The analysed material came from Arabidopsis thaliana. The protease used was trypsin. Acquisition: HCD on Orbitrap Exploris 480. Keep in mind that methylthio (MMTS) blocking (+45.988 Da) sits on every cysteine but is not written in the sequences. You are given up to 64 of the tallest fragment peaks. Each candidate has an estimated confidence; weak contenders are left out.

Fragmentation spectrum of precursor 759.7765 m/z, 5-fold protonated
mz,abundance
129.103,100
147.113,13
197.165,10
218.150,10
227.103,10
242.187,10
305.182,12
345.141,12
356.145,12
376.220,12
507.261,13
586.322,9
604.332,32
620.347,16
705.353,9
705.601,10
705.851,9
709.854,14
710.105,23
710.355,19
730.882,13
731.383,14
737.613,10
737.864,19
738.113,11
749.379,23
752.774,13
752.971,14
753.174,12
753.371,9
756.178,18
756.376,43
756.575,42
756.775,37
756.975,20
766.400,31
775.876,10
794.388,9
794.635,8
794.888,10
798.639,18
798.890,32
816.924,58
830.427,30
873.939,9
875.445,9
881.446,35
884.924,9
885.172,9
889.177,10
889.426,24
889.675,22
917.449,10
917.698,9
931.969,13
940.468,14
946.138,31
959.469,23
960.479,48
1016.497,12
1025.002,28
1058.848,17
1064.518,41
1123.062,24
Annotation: y1 +K = 147.113 | y2 +A = 218.150 | y3 +S = 305.182 | y4 +A = 376.220 | y5 +M = 507.261 | y6 +L = 620.347 | y14++ = 730.882 | y15++ +A = 766.400 | y16++ +T = 816.924 | y17++ +E = 881.446 | y18++ +T = 931.969 | y19++ +G = 960.479 | y20++ +E = 1025.002 | y22++ +PV = 1123.062 | y25+++ +HNK = 875.445 | y27+++ +PD = 946.138 | y30+++ +PEE = 1064.518 | b2 +KL = 242.187 | b6 = 604.332 | b8 +PE = 830.427 | b9 +E = 959.469 | b14++ = 775.876 | b16++ +PV = 873.939 | y1-H2O = 129.103 | y7-H2O = 731.383 | y9-NH3 = 917.449 | y20-NH3++ = 1016.497 | b6-H2O = 586.322 | prec-H2O^5 = 756.178 | prec-NH3^5 = 756.376 | int PE = 227.103 | int PEE = 356.145 | prec-NH3^5 isotope = 756.575 | prec-NH3^5 2nd isotope = 756.775 | prec-NH3^5 3rd isotope = 756.975
Hits:
  KLSSSTPEEPDHNKPVEGTETATRPATNAELMASAK (99%)
Molecular formula: C158H260N46O60S | Calculated mass: 3793.8429 Da | Cleavages seen: 19 of 35 | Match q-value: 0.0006 | Residues whose order the peaks leave open: K1-L2, S3-T6, P7-E8, P10-D11, H12-K14, P15-V16, T23-E30